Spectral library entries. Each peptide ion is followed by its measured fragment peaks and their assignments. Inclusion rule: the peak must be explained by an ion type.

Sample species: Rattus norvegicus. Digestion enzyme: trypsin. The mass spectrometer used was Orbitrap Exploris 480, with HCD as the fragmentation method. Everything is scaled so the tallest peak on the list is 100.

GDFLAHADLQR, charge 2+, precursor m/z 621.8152
110.071	12	Imm-H
120.081	51	Imm-F
173.056	2	b2
175.119	11	y1
209.103	7	internal-AH
233.164	6	internal-FL-CO
261.161	3	internal-FL
286.151	3	y2-NH3
292.129	3	a3
303.178	2	y2
320.124	40	b3
322.189	3	internal-LAH
324.129	3	internal-HAD
357.178	2	internal-DLQ
370.196	33	y6(2+)
395.168	2	internal-AHAD
405.213	6	a4
405.715	14	y7(2+)
416.261	33	y3
433.211	8	b4
462.256	10	y8(2+)
476.249	3	a5
504.243	4	b5
531.289	19	y4
535.791	11	y9(2+)
602.325	65	y5
613.312	9	a6
641.301	8	b6
712.340	4	b7
722.355	5	y6-NH3
739.383	93	y6
793.390	6	y7-NH3
810.421	100	y7
827.360	7	b8
906.487	2	y8-NH3
923.501	18	y8
940.448	3	b9
1070.573	2	y9
Estimated probability: 99%

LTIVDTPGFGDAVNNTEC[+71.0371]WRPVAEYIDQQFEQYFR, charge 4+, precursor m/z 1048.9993
120.081	18	Imm-F
136.076	23	Imm-Y
175.118	18	y1
187.144	8	a2
197.129	13	b2-H2O
215.139	22	b2
244.093	17	internal-DQ
310.213	55	b3-H2O
316.149	9	internal-VDT
322.189	23	y2
328.226	11	b3
427.293	12	b4
429.236	10	internal-TIVD
485.248	34	y3
564.262	9	y8-H2O(2+)
613.307	33	y4
625.355	14	b6-H2O
643.368	22	b6
742.349	53	y5
872.400	12	y6-NH3
889.419	100	y6
944.515	9	b9
1000.453	15	y7-NH3
1017.481	43	y7
1128.519	20	y8-NH3
1138.066	12	y17(2+)
1145.539	38	y8
1184.203	15	y29(3+)
1184.539	40	y29(3+)+i
1187.603	9	b12
1225.074	13	y18(2+)
1243.543	15	y9-NH3
1260.566	61	y9
1289.610	11	y19(2+)
1340.130	15	y20(2+)
1454.174	24	y22(2+)
Estimated probability: 85%

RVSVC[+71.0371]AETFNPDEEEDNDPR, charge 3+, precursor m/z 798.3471
120.081	18	b2-NH3(2+)
175.119	7	y1
213.086	9	internal-PD
221.129	4	internal-TF-CO
249.123	3	internal-TF
262.119	3	internal-FN
272.172	100	y2
342.133	5	internal-PDE
363.170	3	internal-TFN
442.278	11	b4
450.223	7	b8-H2O(2+)
459.231	6	b8(2+)
501.246	5	y4
608.244	7	y10(2+)
616.332	14	b5
687.359	18	b6
745.318	6	y6
788.410	5	a7
816.407	31	b7
874.361	10	y7
899.435	17	b8-H2O
917.448	31	b8
985.382	3	y8-H2O
1003.397	10	y8
1036.522	10	a9
1064.527	16	b9
1118.430	9	y9
1150.574	8	a10
1160.549	4	b10-H2O
1161.540	5	b10-NH3
1178.559	33	b10
1197.475	5	y10-H2O
1215.476	35	y10
1329.528	5	y11
Estimated probability: 90%